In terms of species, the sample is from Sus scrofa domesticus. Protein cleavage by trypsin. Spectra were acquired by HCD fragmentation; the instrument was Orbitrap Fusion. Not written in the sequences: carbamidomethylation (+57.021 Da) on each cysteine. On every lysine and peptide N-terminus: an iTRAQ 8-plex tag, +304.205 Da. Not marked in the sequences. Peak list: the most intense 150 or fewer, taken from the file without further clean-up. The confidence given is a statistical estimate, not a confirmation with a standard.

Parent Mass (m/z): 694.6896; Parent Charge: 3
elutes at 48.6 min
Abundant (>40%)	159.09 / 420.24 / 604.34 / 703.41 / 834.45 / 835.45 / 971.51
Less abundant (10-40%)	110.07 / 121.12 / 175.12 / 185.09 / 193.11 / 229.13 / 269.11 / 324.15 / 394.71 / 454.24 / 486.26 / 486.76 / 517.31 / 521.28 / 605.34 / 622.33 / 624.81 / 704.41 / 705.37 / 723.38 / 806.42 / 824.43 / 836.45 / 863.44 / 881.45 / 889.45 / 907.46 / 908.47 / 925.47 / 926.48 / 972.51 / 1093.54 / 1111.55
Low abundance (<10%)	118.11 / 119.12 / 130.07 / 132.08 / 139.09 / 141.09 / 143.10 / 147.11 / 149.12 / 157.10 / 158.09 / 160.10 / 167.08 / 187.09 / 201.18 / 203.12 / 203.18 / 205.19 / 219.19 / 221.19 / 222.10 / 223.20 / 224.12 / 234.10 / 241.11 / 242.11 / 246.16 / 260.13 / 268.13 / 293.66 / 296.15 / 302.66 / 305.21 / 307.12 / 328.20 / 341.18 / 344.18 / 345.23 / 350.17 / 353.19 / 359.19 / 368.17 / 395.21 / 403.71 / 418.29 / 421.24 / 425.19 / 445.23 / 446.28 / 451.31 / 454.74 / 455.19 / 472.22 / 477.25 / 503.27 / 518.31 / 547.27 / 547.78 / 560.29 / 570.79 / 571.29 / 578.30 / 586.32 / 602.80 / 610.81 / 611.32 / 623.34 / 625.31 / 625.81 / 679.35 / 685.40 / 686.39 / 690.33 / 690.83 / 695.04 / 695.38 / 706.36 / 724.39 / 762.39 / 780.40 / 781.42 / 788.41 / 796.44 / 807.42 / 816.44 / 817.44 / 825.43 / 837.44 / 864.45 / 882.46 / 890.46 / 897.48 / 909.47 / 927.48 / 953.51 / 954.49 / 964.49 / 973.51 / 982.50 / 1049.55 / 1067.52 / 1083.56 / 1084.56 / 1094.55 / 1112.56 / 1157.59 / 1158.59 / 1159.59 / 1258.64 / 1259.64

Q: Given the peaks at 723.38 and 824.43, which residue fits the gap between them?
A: The spacing of 101.05 matches threonine (T), whose residue mass is 101.05.

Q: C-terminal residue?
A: The residue is arginine (R).

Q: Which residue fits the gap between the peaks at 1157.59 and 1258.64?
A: It works out to 101.05, which fits threonine (T) (residue mass 101.05).

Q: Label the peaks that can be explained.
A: y1 +R 175.12; y2 +A 246.16; y3 +V 345.23; y4 +T 446.28; y5 +A 517.31; y6 +S 604.34; y7 +V 703.41; y8 +M 834.45; y9 +H 971.51; y9^2 486.26; y10 +W 1157.59; y11 +T 1258.64; b1 +D 420.24; b2 +T 521.28; b3 +T 622.33; b4 +T 723.38; b5 +T 824.43; b6 +T 925.47; b7 +W 1111.55; b8^2 +H 624.81; b9^2 +M 690.33; b15^2 954.49; y1-NH3 158.09; y2-NH3 229.13; y3-NH3 328.20; y6-H2O 586.32; y7-H2O 685.40; y7-NH3 686.39; y8-H2O 816.44; y9-H2O 953.51; y9-H2O^2 477.25; y10-NH3^2 570.79; b2-H2O 503.27; b4-H2O 705.37; b5-H2O 806.42; b6-H2O 907.46; b7-H2O 1093.54; a5 796.44; a6 897.48; a7 1083.56; internal-HM-CO 241.11; internal-SAT-H2O 242.11; internal-SAT 260.13; internal-HM 269.11; internal-WH-CO 296.15; internal-WH 324.15; internal-VSAT 359.19; internal-HMV 368.17; internal-TWH 425.19; internal-WHM 455.19; imm. H 110.07; imm. W 159.09; tag reporter 118.11; tag reporter 119.12; tag reporter 121.12; imm. W+i 160.10; b1+i 421.24; y9^2+i 486.76; y5+i 518.31; y10-NH3^2+i 571.29; y6+i 605.34; b3+i 623.34; b8^2+i 625.31; b8^2+2i 625.81; b9^2+i 690.83; y7+i 704.41; b4+i 724.39; b5-H2O+i 807.42; y8-H2O+i 817.44; b5+i 825.43; y8+i 835.45; y8+2i 836.45; b6-H2O+i 908.47; b6-H2O+2i 909.47; b6+i 926.48; b6+2i 927.48; y9+i 972.51; y9+2i 973.51; a7+i 1084.56; b7-H2O+i 1094.55; b7+i 1112.56; y10+i 1158.59; y10+2i 1159.59; y11+i 1259.64

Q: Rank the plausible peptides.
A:
1. DTTTTTWHMVSATVAR (high)

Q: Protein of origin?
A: Titin (A0A480SN35), residues 19221 to 19236; number of other genes with the same peptide: 19.

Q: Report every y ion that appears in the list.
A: y1, y2, y3, y4, y5, y6, y7, y8, y9, y10 and y11.

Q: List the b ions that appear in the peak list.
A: b1, b2, b3, b4, b5, b6, b7, b8, b9 and b15.